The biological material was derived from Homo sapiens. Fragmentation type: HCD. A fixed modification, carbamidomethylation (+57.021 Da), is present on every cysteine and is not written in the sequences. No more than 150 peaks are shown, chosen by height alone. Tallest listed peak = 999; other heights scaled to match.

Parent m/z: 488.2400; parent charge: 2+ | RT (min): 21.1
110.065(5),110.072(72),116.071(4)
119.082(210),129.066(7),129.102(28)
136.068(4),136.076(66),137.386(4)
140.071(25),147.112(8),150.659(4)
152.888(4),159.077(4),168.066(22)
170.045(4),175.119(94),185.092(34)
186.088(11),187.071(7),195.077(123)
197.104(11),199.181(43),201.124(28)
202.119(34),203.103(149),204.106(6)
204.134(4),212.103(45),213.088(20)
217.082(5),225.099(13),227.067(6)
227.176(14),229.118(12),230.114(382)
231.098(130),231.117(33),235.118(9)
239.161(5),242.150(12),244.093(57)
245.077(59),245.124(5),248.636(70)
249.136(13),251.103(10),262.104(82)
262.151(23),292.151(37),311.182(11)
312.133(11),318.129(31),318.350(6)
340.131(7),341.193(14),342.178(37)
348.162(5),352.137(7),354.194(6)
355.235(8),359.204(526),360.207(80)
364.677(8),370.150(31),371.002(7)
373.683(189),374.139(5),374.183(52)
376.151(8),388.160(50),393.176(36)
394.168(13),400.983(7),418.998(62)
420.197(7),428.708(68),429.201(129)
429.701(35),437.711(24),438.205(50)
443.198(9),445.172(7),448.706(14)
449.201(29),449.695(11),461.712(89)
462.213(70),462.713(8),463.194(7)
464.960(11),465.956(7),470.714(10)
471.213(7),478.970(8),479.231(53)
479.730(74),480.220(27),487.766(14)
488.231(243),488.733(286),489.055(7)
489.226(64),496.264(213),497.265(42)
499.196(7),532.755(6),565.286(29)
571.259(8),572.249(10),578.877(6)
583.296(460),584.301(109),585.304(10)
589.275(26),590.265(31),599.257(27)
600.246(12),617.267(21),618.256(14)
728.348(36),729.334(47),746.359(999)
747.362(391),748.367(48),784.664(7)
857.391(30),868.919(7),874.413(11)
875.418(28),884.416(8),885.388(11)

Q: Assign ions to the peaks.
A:
175.12,y1 +R
262.15,y2 +S
359.20,y3 +P
496.26,y4 +H
248.64,y4++
583.30,y5 +S
292.15,y5++
746.36,y6 +Y
373.68,y6++
874.41,y7 +Q
437.71,y7++
230.11,b2 +TQ
393.18,b3 +Y
617.27,b5 +SH
245.12,y2-NH3
341.19,y3-H2O
342.18,y3-NH3
565.29,y5-H2O
728.35,y6-H2O
729.33,y6-NH3
364.68,y6-H2O++
857.39,y7-NH3
428.71,y7-H2O++
429.20,y7-NH3++
212.10,b2-H2O
213.09,b2-NH3
376.15,b3-NH3
599.26,b5-H2O
600.25,b5-NH3
202.12,a2
589.28,a5
479.23,prec-H2O++
185.09,PS internal
197.10,SH-CO internal
225.10,SH internal
235.12,HP internal
251.10,YS internal
370.15,YSH-H2O internal
388.16,YSH internal
110.07,Imm-H
136.08,Imm-Y
231.12,b2 iso1
249.14,y4++ iso1
360.21,y3 iso1
374.18,y6++ iso1
429.70,y7-NH3++ iso1
497.27,y4 iso1
584.30,y5 iso1
585.30,y5 iso2
747.36,y6 iso1
748.37,y6 iso2

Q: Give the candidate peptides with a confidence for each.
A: TQYSHPSR (99%)

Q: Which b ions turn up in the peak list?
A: b2, b3 and b5.

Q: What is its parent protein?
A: Cyclic nucleotide-gated channel alpha-3 (CNGA3, Q16281), residues 6 to 13.